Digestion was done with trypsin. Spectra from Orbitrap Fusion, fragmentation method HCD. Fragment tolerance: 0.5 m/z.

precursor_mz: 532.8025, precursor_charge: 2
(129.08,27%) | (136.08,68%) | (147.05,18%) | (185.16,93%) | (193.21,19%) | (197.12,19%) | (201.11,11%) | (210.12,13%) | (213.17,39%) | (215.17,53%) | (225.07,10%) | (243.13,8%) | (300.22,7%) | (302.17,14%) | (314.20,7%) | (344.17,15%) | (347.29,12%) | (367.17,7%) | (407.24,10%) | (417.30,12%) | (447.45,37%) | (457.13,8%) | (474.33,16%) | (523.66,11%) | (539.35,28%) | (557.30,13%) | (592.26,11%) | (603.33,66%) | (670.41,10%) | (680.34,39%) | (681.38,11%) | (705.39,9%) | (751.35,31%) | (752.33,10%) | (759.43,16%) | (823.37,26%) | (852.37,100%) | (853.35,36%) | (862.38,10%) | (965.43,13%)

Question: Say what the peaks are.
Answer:
  147.05 y1 +K
  347.29 y3 +SI
  680.34 y6 +FGE
  751.35 y7 +A
  852.37 y8 +T
  965.43 y9 +L
  213.17 b2 +VL
  314.20 b3 +T
  129.08 y1-H2O
  243.13 y2-NH3
  474.33 y9-H2O^2
  367.17 b4-H2O
  185.16 a2
  523.66 precursor-H2O^2
  681.38 y6 isotope
  752.33 y7 isotope
  853.35 y8 isotope

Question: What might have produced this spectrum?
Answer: VLTAFGESIK - 99%

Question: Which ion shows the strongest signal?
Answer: What appears at m/z 852.37 is y8, namely the last 8 residues (TAFGESIK), charge 1+.

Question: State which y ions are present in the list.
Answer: y1, y3, y6, y7, y8 and y9.

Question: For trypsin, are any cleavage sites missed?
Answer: No, none.